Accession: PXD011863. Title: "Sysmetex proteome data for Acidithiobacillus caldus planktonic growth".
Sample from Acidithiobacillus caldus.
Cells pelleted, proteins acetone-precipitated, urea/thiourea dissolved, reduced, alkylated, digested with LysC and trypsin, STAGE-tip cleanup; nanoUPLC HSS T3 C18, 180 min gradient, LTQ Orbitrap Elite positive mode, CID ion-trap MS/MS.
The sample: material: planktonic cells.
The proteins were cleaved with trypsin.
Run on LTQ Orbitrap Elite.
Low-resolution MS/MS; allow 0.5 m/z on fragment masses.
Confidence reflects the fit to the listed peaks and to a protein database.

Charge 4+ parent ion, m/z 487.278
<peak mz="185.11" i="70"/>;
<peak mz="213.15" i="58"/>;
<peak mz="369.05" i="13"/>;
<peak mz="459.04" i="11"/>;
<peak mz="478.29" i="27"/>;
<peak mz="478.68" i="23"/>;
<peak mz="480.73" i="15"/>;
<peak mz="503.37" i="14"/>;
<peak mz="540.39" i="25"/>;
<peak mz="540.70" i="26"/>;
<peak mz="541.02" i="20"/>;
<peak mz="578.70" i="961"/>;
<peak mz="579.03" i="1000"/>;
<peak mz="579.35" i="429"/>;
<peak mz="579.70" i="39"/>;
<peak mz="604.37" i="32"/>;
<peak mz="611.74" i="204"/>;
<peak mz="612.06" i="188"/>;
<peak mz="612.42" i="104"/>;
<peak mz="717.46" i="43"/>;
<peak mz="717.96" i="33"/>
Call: IVDGKPTMVTLVRGFNAK
Posterior probability: 0.90
Mods: none | Elemental formula: C87H148N24O24S | Theoretical neutral mass: 1945.0819 Da | Intensity explained: 42% | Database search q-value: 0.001 | Protein match: TetH (tetH, A4ZV25) | Protein positions: 357-374
Annotated peaks: a2 185.11, b2 213.15, y13 3+ 478.68, y15 3+ 540.39, b11 2+ or y16 3+ 578.70, y17 3+ 611.74, y13 2+ 717.46